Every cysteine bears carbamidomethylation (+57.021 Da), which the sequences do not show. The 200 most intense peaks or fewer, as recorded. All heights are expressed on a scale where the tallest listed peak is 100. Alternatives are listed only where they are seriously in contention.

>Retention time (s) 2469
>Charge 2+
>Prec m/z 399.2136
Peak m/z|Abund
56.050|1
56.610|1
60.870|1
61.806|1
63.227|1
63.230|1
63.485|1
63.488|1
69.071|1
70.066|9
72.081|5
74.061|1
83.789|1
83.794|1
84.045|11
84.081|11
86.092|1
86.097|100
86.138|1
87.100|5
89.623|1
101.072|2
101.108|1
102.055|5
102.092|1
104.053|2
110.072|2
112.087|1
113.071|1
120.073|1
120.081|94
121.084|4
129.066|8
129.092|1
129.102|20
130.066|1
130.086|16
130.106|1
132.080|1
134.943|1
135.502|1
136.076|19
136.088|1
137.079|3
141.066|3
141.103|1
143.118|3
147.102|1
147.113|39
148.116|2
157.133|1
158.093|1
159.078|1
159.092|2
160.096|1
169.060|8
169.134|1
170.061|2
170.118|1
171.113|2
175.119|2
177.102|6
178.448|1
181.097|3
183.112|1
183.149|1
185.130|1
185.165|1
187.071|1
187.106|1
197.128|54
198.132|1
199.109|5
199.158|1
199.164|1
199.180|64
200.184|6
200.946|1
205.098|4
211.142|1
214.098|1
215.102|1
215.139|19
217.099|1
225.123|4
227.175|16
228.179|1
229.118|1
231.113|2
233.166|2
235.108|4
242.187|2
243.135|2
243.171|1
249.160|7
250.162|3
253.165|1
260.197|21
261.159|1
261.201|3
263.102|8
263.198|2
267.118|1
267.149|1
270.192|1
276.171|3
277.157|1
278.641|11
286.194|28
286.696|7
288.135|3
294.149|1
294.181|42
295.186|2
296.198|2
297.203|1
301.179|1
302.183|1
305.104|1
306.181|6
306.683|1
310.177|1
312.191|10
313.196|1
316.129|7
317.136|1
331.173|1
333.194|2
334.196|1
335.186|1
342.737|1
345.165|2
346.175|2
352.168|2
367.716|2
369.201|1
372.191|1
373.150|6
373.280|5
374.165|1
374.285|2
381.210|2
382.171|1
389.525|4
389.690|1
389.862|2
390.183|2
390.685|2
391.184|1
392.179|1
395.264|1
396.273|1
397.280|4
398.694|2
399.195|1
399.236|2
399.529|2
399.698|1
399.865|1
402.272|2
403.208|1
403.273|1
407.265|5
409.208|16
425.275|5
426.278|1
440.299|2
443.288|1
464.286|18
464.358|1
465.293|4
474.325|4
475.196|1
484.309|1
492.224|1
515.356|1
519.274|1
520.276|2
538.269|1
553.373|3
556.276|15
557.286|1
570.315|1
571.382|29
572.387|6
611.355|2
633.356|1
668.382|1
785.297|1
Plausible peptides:
1. EGFGFLK 99%
Formula: C39H56N8O10 | Calculated mass: 796.4119 Da | Precursor mass error: +0.9 ppm | Bonds covered: 6 of 6 | Protein: Cold shock domain-containing protein E1 (PSYICH_LOCUS1410, A0A9P0G6Z6) | Observed mass: 796.413 Da | Order taken from the database: none
Explained peaks: y1+ at 147.113; y2+ at 260.197; y3+ at 407.265; y4+ at 464.286; y5+ at 611.355; y5++ at 306.181; y6+ at 668.382; b2+ at 187.071; y1-H2O+ at 129.102; y1-NH3+ at 130.086; y2-H2O+ at 242.187; y2-NH3+ at 243.171; b2-H2O+ at 169.060; b3-H2O+ at 316.129; b4-H2O+ at 373.150; a1+ at 102.055; a2+ at 159.078; FGF internal at 352.168; imm(E-H2O) at 84.045; imm(K-NH3) at 84.081; imm(L/I) at 86.097; imm(K) at 101.108; imm(F) at 120.081; imm(L/I) isotope at 87.100; imm(F) isotope at 121.084; y1-H2O+ isotope at 130.106; y1+ isotope at 148.116; y2+ isotope at 261.201; y5++ isotope at 306.683; y4+ isotope at 465.293

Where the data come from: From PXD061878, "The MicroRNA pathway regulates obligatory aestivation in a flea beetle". Sample species: Psylliodes chrysocephalus. Experimental condition: material: whole body, adult females (pool of 4). Digested with trypsin. Mass spectrometer Q Exactive, fragmentation HCD.